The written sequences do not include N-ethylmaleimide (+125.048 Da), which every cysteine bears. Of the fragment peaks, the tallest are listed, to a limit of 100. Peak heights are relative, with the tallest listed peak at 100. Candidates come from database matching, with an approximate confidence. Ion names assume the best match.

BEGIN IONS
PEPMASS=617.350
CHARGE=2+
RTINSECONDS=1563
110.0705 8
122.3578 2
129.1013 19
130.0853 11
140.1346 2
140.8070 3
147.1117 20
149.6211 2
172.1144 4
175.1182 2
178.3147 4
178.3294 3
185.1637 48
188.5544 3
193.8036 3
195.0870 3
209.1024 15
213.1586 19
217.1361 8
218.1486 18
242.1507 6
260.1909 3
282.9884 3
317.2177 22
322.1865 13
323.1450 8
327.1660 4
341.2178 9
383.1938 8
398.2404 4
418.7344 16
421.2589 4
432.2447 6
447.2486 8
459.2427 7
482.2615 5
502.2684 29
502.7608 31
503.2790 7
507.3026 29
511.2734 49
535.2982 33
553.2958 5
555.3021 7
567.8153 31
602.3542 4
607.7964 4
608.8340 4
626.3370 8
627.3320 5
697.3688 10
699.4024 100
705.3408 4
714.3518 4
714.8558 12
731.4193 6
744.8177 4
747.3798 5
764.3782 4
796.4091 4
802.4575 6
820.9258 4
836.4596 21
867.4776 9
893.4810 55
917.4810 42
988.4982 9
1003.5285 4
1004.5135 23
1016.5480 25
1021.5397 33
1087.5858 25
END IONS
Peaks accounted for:
mz,ion
147.1117,y1 +K
218.1486,y2 +A
317.2177,y3 +V
432.2447,y4 +D
503.2790,y5 +A
602.3542,y6 +V
699.4024,y7 +P
836.4596,y8 +H
418.7344,y8^2+
893.4810,y9 +G
447.2486,y9^2+
1021.5397,y10 +Q
511.2734,y10^2+
567.8153,y11^2+ +I
213.1586,b2 +VI
341.2178,b3 +Q
398.2404,b4 +G
535.2982,b5 +H
731.4193,b7 +PV
802.4575,b8 +A
917.4810,b9 +D
459.2427,b9^2+
1016.5480,b10 +V
1087.5858,b11 +A
129.1013,y1-18
130.0853,y1-17
1003.5285,y10-18
1004.5135,y10-17
502.2684,y10-18^2+
502.7608,y10-17^2+
185.1637,a2
507.3026,a5
608.8340,precursor-17^2+
195.0870,GH internal
242.1507,IQ internal
323.1450,QGH internal
383.1938,PVAD internal
482.2615,PVADV internal
553.2958,PVADVA internal
110.0705,imm(H)
Leading candidate: VIQGHPVADVAK (fairly high); else VLQGHPVADVAK (very low)
Leucine and isoleucine cannot be told apart here.
Modified residues: none
Theoretical neutral mass: 1232.6877 Da
Explained intensity: 82%
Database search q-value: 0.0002
Observed mass: 1232.685 Da
Order not shown by the fragments: none
Looks chimeric with: AHLVSSSGGNAGLAATHAAR [z=3] - y1 175.1182, b2 209.1024, b3 322.1865, y5 555.3021, y6 626.3370, y7 697.3688, y9 867.4776

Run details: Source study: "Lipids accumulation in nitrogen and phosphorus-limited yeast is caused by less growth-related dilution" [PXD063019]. Species in the dataset: Yarrowia lipolytica and Rhodotorula toruloides. Experimental condition: strain: IFO0880; material: cells; method: label-free data-dependent acquisition, Orbitrap Fusion Lumos. Proteins were subjected to digestion with trypsin. Fragmentation | HCD.